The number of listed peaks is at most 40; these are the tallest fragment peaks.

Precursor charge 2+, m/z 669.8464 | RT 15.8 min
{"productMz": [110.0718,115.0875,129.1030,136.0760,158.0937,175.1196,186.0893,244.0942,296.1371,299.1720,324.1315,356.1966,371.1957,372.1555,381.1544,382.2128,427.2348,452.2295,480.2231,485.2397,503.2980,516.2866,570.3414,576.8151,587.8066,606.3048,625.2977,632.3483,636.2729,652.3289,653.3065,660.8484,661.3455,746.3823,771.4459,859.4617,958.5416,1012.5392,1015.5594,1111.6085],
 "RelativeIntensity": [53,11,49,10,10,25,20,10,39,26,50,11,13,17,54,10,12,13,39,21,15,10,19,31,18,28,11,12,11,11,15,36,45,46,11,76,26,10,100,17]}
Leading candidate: (ac)-SGHGVLNESQIR
Chance of being right: 0.99
PTMs: acetylation on the N-terminus | Calculated monoisotopic mass: 1337.6688 Da | Source protein: RmlC-like jelly roll fold (DEACI_2561, A0A8S0X5S4) | Position in protein: 2-13 | Protein's organism: Acididesulfobacillus acetoxydans | Observed mass: 1337.678 Da
Peak identities: y9 (1015.5594); y7 (859.4617); b4 (381.1544); immonium H (110.0718); b3 (324.1315); y6 (746.3823); prec-H2O++ iso1 (661.3455); b5 (480.2231); a3 (296.1371); prec-H2O++ (660.8484); y10++ (576.8151); y8 (958.5416); y1 (175.1196); y4 (503.2980); a5 (452.2295); y5 (632.3483); int. NE (244.0942); y1-NH3 (158.0937)

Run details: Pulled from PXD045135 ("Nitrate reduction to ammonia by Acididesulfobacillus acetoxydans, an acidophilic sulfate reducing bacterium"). The material is from Acididesulfobacillus acetoxydans. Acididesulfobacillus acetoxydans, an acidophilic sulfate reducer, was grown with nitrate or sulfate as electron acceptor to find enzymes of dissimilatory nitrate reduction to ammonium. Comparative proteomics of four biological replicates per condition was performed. Sample details: strain: DSM 29876; material: cells; medium: anoxic basal medium with glycerol and yeast extract; time: mid-exponential phase; treatment: sulfate as electron acceptor (20 mM sulfate). Digested with trypsin. Instrument used: Orbitrap Exploris 480. Fragmentation used: HCD.